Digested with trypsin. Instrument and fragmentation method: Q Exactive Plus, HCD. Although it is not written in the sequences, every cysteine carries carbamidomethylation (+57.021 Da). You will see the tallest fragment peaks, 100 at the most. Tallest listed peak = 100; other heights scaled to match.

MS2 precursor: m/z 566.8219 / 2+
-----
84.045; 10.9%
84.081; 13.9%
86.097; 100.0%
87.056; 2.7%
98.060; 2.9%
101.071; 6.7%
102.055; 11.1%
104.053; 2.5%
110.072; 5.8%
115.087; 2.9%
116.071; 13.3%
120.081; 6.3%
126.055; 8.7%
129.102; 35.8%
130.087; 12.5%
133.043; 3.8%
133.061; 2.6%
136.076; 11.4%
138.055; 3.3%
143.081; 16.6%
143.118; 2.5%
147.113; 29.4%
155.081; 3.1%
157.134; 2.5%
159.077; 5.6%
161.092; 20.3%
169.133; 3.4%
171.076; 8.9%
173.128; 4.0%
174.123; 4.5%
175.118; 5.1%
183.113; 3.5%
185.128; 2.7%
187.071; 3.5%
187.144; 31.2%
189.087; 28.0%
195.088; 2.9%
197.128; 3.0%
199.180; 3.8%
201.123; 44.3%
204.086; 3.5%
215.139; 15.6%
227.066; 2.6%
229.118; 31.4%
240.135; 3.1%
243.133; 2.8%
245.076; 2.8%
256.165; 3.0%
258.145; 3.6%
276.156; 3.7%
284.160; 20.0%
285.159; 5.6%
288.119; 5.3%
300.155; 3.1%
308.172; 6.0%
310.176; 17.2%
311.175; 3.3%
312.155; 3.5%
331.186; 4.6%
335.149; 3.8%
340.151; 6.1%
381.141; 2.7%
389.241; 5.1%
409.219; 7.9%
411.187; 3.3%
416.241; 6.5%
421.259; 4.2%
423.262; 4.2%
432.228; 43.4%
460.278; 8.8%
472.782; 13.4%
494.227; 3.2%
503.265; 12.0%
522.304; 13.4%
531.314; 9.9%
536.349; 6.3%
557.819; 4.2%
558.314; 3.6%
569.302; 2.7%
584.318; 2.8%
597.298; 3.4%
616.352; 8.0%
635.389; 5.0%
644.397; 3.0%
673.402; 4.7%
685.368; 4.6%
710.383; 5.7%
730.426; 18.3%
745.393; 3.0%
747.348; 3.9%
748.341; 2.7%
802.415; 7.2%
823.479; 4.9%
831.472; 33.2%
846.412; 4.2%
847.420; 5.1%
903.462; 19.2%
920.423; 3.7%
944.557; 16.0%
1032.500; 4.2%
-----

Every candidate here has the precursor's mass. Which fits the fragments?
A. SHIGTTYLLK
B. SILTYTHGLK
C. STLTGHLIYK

Candidate C, STLTGHLIYK.

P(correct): 99%
Peak labels: 147.113 is y1, 310.176 is y2, 423.262 is y3, 536.349 is y4, 673.402 is y5, 730.426 is y6, 831.472 is y7, 416.241 is y7²⁺, 944.557 is y8, 472.782 is y8²⁺, 189.087 is b2, 597.298 is b6, 710.383 is b7, 129.102 is y1-H2O, 130.087 is y1-NH3, 171.076 is b2-H2O, 284.160 is b3-H2O, 161.092 is a2, 569.302 is a6, 557.819 is parent-H2O²⁺, 558.314 is parent-NH3²⁺, 308.172 is int GHL, 409.219 is int LTGH, 421.259 is int GHLI, 84.081 is K-NH3 immonium, 86.097 is L/I immonium, 110.072 is H immonium, 136.076 is Y immonium